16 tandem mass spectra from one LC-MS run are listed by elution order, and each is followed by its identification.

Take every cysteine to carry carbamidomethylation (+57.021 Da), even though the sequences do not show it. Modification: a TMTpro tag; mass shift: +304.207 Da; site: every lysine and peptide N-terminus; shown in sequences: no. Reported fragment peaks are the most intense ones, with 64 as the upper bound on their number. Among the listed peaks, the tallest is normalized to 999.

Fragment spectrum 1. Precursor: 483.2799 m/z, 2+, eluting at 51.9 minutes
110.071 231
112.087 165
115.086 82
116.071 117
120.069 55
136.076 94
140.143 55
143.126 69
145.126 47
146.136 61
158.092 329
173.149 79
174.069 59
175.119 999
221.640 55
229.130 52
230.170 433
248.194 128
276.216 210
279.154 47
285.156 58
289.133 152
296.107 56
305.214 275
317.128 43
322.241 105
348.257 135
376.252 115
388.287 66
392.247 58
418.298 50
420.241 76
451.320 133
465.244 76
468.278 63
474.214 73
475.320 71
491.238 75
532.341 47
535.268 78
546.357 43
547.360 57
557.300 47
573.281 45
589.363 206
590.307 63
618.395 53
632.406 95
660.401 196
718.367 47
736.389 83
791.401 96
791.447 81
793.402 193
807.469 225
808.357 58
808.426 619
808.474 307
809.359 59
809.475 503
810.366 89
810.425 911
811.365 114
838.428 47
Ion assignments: 112.087 is imm(R-NH3), 158.092 is y1-NH3, 175.119 is y1, 285.156 is int VGGA, 289.133 is y2-NH3, 305.214 is cleaved tag, 317.128 is int GGAM, 348.257 is a1, 376.252 is b1, 474.214 is y5-NH3, 475.320 is b2, 491.238 is y5, 532.341 is b3, 573.281 is y6-NH3, 589.363 is b4, 590.307 is y6, 632.406 is a5, 660.401 is b5, 791.447 is b6
Assignment: AVGGAMR
Match confidence: near certain, 99%
Neutral mass: 964.545 Da
Order not shown by the fragments: none

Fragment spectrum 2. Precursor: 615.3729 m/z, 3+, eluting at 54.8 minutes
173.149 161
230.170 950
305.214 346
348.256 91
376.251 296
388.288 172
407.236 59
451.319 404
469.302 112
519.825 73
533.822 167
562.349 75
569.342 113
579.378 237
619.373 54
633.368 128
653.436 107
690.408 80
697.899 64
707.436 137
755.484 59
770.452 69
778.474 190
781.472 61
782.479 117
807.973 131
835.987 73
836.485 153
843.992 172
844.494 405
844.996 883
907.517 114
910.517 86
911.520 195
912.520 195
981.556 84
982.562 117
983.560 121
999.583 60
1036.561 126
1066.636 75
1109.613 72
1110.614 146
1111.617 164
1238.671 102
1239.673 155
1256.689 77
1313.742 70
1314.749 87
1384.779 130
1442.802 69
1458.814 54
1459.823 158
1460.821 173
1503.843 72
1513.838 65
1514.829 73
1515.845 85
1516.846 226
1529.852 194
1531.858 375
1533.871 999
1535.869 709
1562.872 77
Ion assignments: 305.214 is cleaved tag, 348.256 is a1, 376.251 is b1, 451.319 is y1, 469.302 is b3^2, 533.822 is b4^2, 562.349 is y2-NH3, 569.342 is b5^2, 579.378 is y2, 633.368 is b6^2, 690.408 is y3-NH3, 707.436 is y3, 778.474 is y4, 907.517 is y5, 1036.561 is y6, 1066.636 is b4
Assignment: AKEEAQQK
Match confidence: near certain, 99%
Neutral mass: 1843.097 Da
Order not shown by the fragments: none

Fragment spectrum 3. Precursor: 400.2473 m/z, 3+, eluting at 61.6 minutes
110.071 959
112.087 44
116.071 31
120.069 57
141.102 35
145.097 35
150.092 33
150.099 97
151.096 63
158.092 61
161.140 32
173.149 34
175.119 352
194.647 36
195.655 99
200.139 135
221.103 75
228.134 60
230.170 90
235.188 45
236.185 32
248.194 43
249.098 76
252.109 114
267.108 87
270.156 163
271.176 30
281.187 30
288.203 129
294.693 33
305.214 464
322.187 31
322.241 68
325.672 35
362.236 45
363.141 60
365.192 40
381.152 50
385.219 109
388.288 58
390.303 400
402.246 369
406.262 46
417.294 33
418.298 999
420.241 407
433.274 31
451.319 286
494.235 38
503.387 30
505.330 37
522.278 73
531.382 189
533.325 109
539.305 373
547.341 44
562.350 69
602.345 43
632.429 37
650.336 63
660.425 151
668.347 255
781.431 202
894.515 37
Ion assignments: 110.071 is imm(H), 112.087 is imm(R-NH3), 158.092 is y1-NH3, 175.119 is y1, 200.139 is int NI-CO, 228.134 is int NI, 249.098 is int EH-H2O, 252.109 is int HN, 267.108 is int EH, 270.156 is y4^2, 271.176 is y2-NH3, 288.203 is y2, 305.214 is cleaved tag, 325.672 is y5-H2O^2, 363.141 is int EHN-H2O, 365.192 is int HNI, 381.152 is int EHN, 385.219 is y3-NH3, 390.303 is a1, 402.246 is y3, 418.298 is b1, 494.235 is int IEHN, 503.387 is a2, 522.278 is y4-NH3, 531.382 is b2, 539.305 is y4, 632.429 is a3, 650.336 is y5-H2O, 660.425 is b3, 668.347 is y5, 781.431 is y6
Assignment: IIEHNIR
Match confidence: near certain, 99%
Neutral mass: 1197.720 Da
Order not shown by the fragments: none

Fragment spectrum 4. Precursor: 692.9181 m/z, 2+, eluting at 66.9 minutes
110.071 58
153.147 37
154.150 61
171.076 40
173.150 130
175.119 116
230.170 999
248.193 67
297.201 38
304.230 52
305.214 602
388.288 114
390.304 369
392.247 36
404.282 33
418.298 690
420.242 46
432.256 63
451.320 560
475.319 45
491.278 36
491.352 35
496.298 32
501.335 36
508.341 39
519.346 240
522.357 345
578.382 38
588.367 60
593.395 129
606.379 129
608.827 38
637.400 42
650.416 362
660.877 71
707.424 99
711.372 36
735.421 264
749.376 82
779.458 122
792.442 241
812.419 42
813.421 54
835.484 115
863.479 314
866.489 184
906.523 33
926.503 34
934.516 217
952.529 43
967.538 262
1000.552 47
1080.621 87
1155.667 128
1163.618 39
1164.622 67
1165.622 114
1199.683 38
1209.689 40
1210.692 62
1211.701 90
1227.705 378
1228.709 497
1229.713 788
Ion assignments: 305.214 is cleaved tag, 390.304 is a1, 418.298 is b1, 451.320 is y1, 491.352 is a2, 501.335 is b2-H2O, 519.346 is b2, 522.357 is y2, 578.382 is a3, 588.367 is b3-H2O, 593.395 is y3, 606.379 is b3, 650.416 is y4, 707.424 is a4, 735.421 is b4, 779.458 is y5, 792.442 is b5, 835.484 is a6, 863.479 is b6, 866.489 is y6, 906.523 is a7, 934.516 is b7, 967.538 is y7
Assignment: LTSEGAAK
Match confidence: near certain, 99%
Neutral mass: 1383.822 Da
Order not shown by the fragments: none

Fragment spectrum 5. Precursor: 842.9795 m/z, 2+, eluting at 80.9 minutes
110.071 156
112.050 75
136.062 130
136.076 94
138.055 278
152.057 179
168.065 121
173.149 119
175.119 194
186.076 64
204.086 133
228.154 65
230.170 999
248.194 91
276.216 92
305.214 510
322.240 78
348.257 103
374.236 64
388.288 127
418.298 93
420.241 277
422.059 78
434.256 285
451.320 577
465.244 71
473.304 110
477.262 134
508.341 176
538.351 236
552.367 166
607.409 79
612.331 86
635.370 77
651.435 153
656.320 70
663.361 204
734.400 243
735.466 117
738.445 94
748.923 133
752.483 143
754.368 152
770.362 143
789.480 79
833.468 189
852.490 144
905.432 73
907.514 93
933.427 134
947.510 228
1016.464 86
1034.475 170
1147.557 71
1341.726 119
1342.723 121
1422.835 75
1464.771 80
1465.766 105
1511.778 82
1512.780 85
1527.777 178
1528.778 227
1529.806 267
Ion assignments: 305.214 is cleaved tag, 434.256 is b1, 451.320 is y1, 552.367 is y2, 635.370 is a3, 663.361 is b3, 734.400 is b4, 738.445 is y3, 833.468 is b5, 852.490 is y4, 947.510 is b6
Assignment: ETQAVNWTK
Match confidence: near certain, 99%
Neutral mass: 1683.944 Da
Order not shown by the fragments: T2-Q3

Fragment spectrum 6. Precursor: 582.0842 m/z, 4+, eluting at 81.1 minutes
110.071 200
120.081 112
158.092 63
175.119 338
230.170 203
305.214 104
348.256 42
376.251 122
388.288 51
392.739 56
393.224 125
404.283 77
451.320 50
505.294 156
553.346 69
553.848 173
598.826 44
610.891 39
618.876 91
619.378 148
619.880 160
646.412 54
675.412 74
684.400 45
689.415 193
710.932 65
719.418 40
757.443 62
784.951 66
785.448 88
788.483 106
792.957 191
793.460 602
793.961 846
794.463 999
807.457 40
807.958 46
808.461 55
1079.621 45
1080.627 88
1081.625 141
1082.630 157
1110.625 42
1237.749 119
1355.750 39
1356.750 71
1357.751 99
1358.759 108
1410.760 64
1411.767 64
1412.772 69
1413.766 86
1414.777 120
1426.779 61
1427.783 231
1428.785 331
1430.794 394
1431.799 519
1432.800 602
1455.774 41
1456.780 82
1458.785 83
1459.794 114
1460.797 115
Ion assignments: 110.071 is imm(H), 158.092 is y1-NH3, 175.119 is y1, 305.214 is cleaved tag, 404.283 is b1, 598.826 is y7^2, 689.415 is b4, 788.483 is b5
Assignment: VLGDVIEVHGKHEER
Match confidence: very likely, 90%
Neutral mass: 2324.308 Da
Order not shown by the fragments: L2-D4, I6-V8, H9-E14

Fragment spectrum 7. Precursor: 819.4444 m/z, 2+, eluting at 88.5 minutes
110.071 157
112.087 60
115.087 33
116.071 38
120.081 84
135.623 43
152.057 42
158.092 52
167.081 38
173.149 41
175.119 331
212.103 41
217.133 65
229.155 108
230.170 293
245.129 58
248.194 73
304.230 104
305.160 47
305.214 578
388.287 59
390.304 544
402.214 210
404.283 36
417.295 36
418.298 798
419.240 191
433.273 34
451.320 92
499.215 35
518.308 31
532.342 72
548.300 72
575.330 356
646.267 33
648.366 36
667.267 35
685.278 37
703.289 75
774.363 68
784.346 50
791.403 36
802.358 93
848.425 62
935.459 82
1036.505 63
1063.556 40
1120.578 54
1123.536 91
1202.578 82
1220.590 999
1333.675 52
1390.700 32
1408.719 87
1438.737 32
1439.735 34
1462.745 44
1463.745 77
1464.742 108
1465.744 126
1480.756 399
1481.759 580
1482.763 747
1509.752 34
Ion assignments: 112.087 is imm(R-NH3), 120.081 is imm(F), 158.092 is y1-NH3, 175.119 is y1, 217.133 is int PF-CO, 245.129 is int PF, 305.160 is y2-NH3, 305.214 is cleaved tag, 390.304 is a1, 402.214 is y3-NH3, 418.298 is b1, 419.240 is y3, 518.308 is y4, 575.330 is y5, 791.403 is y7, 848.425 is y8, 935.459 is y9, 1036.505 is y10, 1063.556 is b8, 1120.578 is b9, 1123.536 is y11, 1202.578 is y12-H2O, 1220.590 is y12
Assignment: LPSTSGSEGVPFR
Match confidence: near certain, 99%
Neutral mass: 1636.874 Da
Order not shown by the fragments: S7-E8, P11-F12

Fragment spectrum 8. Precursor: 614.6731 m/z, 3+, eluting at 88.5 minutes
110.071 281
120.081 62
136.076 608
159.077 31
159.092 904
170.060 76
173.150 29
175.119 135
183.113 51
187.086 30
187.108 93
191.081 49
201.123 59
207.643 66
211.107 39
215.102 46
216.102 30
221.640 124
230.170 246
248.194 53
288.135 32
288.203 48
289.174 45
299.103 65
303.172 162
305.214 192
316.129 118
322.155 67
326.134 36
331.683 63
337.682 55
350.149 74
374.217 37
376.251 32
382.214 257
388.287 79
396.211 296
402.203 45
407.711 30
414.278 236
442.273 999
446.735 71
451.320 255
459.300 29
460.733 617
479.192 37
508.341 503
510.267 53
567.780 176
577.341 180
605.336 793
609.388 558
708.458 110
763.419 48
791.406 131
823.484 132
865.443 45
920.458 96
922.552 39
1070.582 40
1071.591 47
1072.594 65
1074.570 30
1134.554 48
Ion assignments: 110.071 is imm(H), 136.076 is imm(Y), 159.077 is int TG, 159.092 is imm(W), 183.113 is int VT-H2O, 187.108 is int VD-CO, 201.123 is int VT, 215.102 is int VD, 221.640 is b1^2, 288.135 is int WE-CO, 303.172 is b2^2, 305.214 is cleaved tag, 316.129 is int WE, 322.155 is int YW-CO, 350.149 is int YW, 396.211 is b3^2, 414.278 is a1, 442.273 is b1, 451.320 is y1, 460.733 is b4^2, 479.192 is int YWE, 508.341 is y2, 510.267 is b5^2, 567.780 is b6^2, 577.341 is a2, 605.336 is b2, 609.388 is y3, 708.458 is y4, 763.419 is a3, 823.484 is y5, 920.458 is b4, 922.552 is y6, 1134.554 is b6
Assignment: HYWEVDVTGK
Match confidence: near certain, 99%
Neutral mass: 1840.997 Da
Order not shown by the fragments: none

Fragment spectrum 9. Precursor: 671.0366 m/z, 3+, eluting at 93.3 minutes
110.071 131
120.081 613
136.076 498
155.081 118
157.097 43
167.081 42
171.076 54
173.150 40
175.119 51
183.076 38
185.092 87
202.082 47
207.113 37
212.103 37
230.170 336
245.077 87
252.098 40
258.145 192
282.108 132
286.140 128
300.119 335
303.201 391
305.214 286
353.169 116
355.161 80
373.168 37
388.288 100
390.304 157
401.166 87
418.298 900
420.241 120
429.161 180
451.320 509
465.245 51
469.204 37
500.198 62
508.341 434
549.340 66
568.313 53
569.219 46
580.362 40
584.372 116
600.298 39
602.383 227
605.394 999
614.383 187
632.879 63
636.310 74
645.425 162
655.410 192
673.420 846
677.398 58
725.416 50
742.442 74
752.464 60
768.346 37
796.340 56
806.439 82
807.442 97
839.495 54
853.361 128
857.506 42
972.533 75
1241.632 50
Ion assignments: 120.081 is imm(F), 155.081 is int PG, 157.097 is int PS-CO, 167.081 is int PS-H2O, 185.092 is int PS, 245.077 is int DE, 282.108 is int PSD-H2O, 300.119 is int PSD, 303.201 is y3^2, 305.214 is cleaved tag, 390.304 is a1, 418.298 is b1, 429.161 is int PSDE, 451.320 is y1, 500.198 is int PSDEA, 508.341 is y2, 584.372 is b3-H2O, 602.383 is b3, 605.394 is y3, 645.425 is a4, 655.410 is b4-H2O, 673.420 is b4, 752.464 is y4, 839.495 is y5, 857.506 is b6, 972.533 is b7, 1241.632 is y9
Assignment: LPSAPSDEASFPGK
Match confidence: near certain, 99%
Neutral mass: 2010.088 Da
Order not shown by the fragments: P2-S3, E8-A9

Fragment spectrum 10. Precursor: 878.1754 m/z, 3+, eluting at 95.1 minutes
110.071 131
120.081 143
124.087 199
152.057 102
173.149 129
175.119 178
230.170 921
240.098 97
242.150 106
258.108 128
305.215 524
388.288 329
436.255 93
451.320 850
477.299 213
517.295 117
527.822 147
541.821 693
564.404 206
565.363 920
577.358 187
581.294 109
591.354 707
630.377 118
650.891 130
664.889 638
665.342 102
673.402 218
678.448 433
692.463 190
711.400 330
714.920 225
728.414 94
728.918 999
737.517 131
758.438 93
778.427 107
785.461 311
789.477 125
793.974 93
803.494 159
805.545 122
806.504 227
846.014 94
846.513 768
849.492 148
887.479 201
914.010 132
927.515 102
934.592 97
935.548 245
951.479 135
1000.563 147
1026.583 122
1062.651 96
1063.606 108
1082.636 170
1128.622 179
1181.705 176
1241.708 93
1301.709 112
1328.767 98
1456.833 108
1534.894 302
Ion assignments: 120.081 is imm(F), 240.098 is int QE-H2O, 242.150 is int QL, 258.108 is int QE, 305.215 is cleaved tag, 451.320 is y1, 477.299 is b3^2, 541.821 is b4^2, 565.363 is y2, 591.354 is b5^2, 664.889 is b6^2, 678.448 is y3, 728.918 is b7^2, 737.517 is b1, 785.461 is b8^2, 789.477 is y4-NH3, 806.504 is y4, 849.492 is b9^2, 914.010 is b10^2, 935.548 is y5, 1063.606 is y6, 1082.636 is b4, 1181.705 is b5, 1328.767 is b6, 1456.833 is b7
Assignment: KSEEVFQLQEQINK
Match confidence: near certain, 99%
Neutral mass: 2631.504 Da
Order not shown by the fragments: S2-E3

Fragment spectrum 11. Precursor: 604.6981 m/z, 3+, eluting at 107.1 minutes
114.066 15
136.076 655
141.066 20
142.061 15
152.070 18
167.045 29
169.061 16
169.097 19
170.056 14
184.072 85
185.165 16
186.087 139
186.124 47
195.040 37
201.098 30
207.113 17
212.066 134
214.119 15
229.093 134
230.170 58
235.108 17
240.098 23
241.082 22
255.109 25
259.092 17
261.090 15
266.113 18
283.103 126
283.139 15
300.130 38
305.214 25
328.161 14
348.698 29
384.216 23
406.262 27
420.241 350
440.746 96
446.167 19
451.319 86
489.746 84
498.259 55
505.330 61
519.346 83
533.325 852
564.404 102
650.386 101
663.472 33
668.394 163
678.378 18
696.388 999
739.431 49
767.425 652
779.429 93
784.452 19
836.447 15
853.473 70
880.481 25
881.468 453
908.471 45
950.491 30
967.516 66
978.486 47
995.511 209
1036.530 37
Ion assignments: 305.214 is cleaved tag, 406.262 is b1, 451.319 is y1, 519.346 is b2, 564.404 is y2, 650.386 is b3, 663.472 is y3, 779.429 is b4, 880.481 is a5, 908.471 is b5, 1036.530 is b6
Assignment: TIMEEQLVLK
Match confidence: very likely, 90%
Neutral mass: 1811.072 Da
Order not shown by the fragments: none

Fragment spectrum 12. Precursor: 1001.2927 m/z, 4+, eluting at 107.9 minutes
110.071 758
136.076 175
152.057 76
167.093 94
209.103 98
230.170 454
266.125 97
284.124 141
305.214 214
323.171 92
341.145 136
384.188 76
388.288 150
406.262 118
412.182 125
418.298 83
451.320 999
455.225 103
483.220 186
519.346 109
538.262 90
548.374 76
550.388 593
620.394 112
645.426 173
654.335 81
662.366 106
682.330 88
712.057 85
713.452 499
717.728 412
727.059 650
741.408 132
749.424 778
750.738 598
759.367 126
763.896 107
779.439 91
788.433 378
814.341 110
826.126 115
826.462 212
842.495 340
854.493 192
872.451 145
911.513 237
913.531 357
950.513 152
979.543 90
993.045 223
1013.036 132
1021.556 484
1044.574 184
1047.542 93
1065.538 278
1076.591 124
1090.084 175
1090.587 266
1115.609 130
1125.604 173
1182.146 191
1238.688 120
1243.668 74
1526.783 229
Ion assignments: 110.071 is imm(H), 136.076 is imm(Y), 209.103 is int HA, 266.125 is int GHA, 284.124 is int PGE, 305.214 is cleaved tag, 341.145 is int PGEG, 406.262 is b1, 412.182 is int PGEGA, 451.320 is y1, 483.220 is int PGEGAA, 519.346 is b2, 550.388 is y2, 620.394 is b3, 682.330 is int PLNYGH, 713.452 is y3, 727.059 is b14^3, 749.424 is b8^2, 750.738 is b15^3, 763.896 is y12^2, 788.433 is b16^3, 826.126 is b17^3, 826.462 is b17^3 M+1, 842.495 is y4, 854.493 is b10^2, 911.513 is b11^2, 913.531 is y5, 950.513 is b6, 993.045 is b12^2, 1013.036 is b13-NH3^2, 1021.556 is b13^2, 1044.574 is y6, 1065.538 is b7, 1090.084 is b14^2, 1090.587 is b14^2 M+1, 1115.609 is y7, 1125.604 is b15^2, 1182.146 is b16^2, 1238.688 is b17^2, 1243.668 is y9, 1526.783 is y12
Assignment: TLTSQDDKPLNYGHALLPGEGAAMAEYVK
Match confidence: near certain, 99%
Neutral mass: 4001.142 Da
Order not shown by the fragments: S4-D6, P9-L10, P18-E20, G21-A22

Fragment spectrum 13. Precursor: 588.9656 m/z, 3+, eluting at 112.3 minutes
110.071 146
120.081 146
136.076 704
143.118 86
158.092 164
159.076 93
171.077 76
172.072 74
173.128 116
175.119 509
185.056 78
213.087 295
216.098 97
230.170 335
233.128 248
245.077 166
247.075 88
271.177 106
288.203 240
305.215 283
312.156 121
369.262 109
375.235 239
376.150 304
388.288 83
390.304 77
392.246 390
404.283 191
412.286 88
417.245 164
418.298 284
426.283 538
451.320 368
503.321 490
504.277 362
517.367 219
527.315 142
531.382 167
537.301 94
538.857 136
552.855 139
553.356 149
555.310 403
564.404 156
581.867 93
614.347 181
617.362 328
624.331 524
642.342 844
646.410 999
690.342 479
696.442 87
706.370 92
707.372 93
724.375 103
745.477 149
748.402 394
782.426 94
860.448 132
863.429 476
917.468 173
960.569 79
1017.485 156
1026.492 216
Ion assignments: 136.076 is imm(Y), 158.092 is y1-NH3, 175.119 is y1, 247.075 is int DM, 271.177 is y2-NH3, 288.203 is y2, 305.215 is cleaved tag, 375.235 is y3, 376.150 is int PYD, 392.246 is b1, 504.277 is y4, 527.315 is a2, 537.301 is b2-H2O, 555.310 is b2, 614.347 is a3, 617.362 is y5, 624.331 is b3-H2O, 642.342 is b3, 748.402 is y6, 863.429 is y7, 1017.485 is b6, 1026.492 is y8
Assignment: SYSPYDMLESIR
Match confidence: near certain, 99%
Neutral mass: 1763.875 Da
Order not shown by the fragments: none

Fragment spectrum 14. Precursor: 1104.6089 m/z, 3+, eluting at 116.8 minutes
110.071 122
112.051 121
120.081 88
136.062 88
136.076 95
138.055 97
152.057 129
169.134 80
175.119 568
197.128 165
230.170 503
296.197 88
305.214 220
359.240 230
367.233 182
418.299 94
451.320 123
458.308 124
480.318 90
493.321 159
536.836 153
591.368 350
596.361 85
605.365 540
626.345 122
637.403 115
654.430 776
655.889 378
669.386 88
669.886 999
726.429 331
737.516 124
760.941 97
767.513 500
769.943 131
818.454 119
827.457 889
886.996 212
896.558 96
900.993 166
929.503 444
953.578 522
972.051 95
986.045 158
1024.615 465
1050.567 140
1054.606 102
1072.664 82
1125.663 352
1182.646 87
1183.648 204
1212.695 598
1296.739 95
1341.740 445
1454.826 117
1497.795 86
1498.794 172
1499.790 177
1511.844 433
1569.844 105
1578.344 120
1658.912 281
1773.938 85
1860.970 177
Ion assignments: 110.071 is imm(H), 120.081 is imm(F), 169.134 is int PV-CO, 175.119 is y1, 197.128 is int PV, 296.197 is int PVV, 305.214 is cleaved tag, 359.240 is y3, 367.233 is int PVVA, 458.308 is y4, 480.318 is int PVVAI, 493.321 is b3^2, 536.836 is b4^2, 596.361 is b5-H2O^2, 605.365 is b5^2, 637.403 is y6-NH3, 654.430 is y6, 669.886 is b6^2, 726.429 is b7^2, 737.516 is b1, 760.941 is b8-H2O^2, 767.513 is y7, 769.943 is b8^2, 818.454 is b9-H2O^2, 827.457 is b9^2, 896.558 is y8, 900.993 is b10^2, 929.503 is b11^2, 953.578 is y9, 986.045 is b12^2, 1024.615 is y10, 1050.567 is b13^2, 1072.664 is b4, 1125.663 is y11, 1212.695 is y12, 1341.740 is y13, 1454.826 is y14, 1511.844 is y15, 1658.912 is y16, 1773.938 is y17, 1860.970 is y18
Assignment: KTFSHELSDFGLESTAGEIPVVAIR
Match confidence: near certain, 99%
Neutral mass: 3310.805 Da
Order not shown by the fragments: T2-F3, P20-V21, A23-I24

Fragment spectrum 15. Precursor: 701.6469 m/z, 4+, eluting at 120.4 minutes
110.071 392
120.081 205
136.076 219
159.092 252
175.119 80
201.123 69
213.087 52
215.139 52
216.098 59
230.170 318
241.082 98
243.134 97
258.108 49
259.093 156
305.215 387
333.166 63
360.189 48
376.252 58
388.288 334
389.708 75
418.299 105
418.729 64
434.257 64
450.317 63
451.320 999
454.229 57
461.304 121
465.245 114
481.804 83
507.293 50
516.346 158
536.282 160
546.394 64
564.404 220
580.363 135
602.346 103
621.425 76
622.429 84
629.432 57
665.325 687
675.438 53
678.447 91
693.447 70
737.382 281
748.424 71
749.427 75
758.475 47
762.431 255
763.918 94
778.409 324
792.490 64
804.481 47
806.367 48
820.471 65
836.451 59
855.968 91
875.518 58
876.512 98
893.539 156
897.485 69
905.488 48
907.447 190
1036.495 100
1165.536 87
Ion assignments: 305.215 is cleaved tag, 451.320 is y1, 465.245 is b1, 536.282 is b2, 546.394 is y2-H2O, 564.404 is y2, 665.325 is b3, 675.438 is int ELK, 678.447 is y3, 778.409 is b4, 792.490 is y4, 804.481 is int EELK, 855.968 is b9^2, 876.512 is y5-NH3, 893.539 is y5, 897.485 is b10-H2O^2, 907.447 is b5, 1036.495 is b6, 1165.536 is b7
Assignment: CAELEEELKTVTNNLK
Match confidence: near certain, 99%
Neutral mass: 2802.558 Da
Order not shown by the fragments: L8-K9, T10-V11

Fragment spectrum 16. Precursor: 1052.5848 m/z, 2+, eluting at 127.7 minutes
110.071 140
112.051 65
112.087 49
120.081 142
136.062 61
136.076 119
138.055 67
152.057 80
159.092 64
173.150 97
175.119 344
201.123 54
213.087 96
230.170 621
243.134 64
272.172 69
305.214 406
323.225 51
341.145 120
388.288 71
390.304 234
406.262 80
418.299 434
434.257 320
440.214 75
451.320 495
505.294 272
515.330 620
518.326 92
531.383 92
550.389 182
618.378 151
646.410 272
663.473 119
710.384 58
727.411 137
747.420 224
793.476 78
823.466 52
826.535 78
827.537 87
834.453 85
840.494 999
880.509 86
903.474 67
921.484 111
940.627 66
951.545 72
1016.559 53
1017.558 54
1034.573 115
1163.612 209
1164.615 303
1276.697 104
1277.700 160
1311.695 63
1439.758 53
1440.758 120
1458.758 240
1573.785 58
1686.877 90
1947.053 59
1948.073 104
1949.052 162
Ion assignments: 112.087 is imm(R-NH3), 120.081 is imm(F), 175.119 is y1, 213.087 is int PD, 305.214 is cleaved tag, 341.145 is int PDQ, 390.304 is a1, 418.299 is b1, 440.214 is int PDQV, 515.330 is y4, 531.383 is b2, 646.410 is b3, 710.384 is y6-NH3, 727.411 is y6, 793.476 is b4, 823.466 is y7-NH3, 840.494 is y7, 880.509 is b5, 951.545 is b6, 1311.695 is y12, 1440.758 is y13-H2O, 1458.758 is y13, 1573.785 is y14, 1686.877 is y15
Assignment: ILDFSATPDLPDQVLR
Match confidence: near certain, 99%
Neutral mass: 2103.155 Da
Order not shown by the fragments: T7-D9, P11-D12, Q13-L15
Likely co-fragmented peptide: EALESSLELYLVK [z=2] - 451.320 is y1, 505.294 is b2, 550.389 is y2, 618.378 is b3, 663.473 is y3, 747.420 is b4, 826.535 is y4, 834.453 is b5, 921.484 is b6, 1034.573 is b7, 1163.612 is b8, 1276.697 is b9, 1439.758 is b10

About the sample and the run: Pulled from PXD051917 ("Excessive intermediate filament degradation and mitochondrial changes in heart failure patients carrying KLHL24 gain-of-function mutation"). The material is from Homo sapiens. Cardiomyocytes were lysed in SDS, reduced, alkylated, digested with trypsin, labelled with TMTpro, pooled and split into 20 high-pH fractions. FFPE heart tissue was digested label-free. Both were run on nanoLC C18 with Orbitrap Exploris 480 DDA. Protease: trypsin. MS/MS on Orbitrap Exploris 480, fragmentation by HCD.